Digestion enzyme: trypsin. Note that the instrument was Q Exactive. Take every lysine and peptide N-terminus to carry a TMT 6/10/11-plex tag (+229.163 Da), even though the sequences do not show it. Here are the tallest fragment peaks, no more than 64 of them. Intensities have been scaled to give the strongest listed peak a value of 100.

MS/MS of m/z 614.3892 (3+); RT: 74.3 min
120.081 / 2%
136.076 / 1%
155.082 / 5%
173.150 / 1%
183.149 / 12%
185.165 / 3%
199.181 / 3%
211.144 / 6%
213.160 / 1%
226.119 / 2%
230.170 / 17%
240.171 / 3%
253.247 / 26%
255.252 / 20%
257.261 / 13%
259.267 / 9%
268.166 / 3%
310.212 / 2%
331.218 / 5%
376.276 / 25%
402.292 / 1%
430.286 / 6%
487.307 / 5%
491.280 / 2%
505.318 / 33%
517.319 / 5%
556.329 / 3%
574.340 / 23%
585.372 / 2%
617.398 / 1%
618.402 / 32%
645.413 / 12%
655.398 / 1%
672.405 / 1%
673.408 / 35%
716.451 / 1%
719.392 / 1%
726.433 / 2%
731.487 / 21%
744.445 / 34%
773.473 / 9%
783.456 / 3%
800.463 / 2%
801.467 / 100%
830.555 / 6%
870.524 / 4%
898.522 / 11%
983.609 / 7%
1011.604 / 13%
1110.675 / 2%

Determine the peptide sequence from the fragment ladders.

Precursor m/z 614.3892 at 3+ works out to 1840.146 Da neutral mass.

y series (read from the C-terminus; start 19.018, water plus a proton):
y1 376.276: +357.258 = K(+229.16)
y2 505.318: +129.042 = E
y3 618.402: +113.084 = L/I
y4 731.487: +113.085 = L/I
y5 830.555: +99.068 = V
Gap between the last y ion and the whole peptide (MH+): 1010.60 = a gap, left open

b ladder (N-terminus first), start = proton (1.007):
b1 331.218: +330.211 = T with the terminal +229.16
b2 430.286: +99.068 = V
b3 517.319: +87.033 = S
b4 574.340: +57.021 = G
b5 673.408: +99.068 = V
b6 744.445: +71.037 = A
b7 801.467: +57.022 = G
b8 898.522: +97.055 = P
b9 1011.604: +113.082 = L/I
b10 1110.675: +99.071 = V

Peptide: TVSGVAGPLVILEK | calculated mass: 1840.144 Da. Telling L from I takes more than these masses.

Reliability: near certain
Peak labels: b7 (801.467); b5 (673.408); b6 (744.445); y2 (505.318); y3 (618.402); y1 (376.276); b4 (574.340); y4 (731.487); cleaved tag (230.170); b9 (1011.604); internal PL-CO (183.149); a5 (645.413); b8 (898.522); a7 (773.473); a9 (983.609); internal PL (211.144); b2 (430.286); y5 (830.555); b3 (517.319); internal GP (155.082); b1 (331.218); y2-H2O (487.307); a8 (870.524); internal GPL (268.166); b7-H2O (783.456); internal LV-CO (185.165); b4-H2O (556.329); internal AGP (226.119); b10 (1110.675); internal PLV (310.212); b6-H2O (726.433); b5-H2O (655.398); a2 (402.292); a6 (716.451); internal LV (213.160)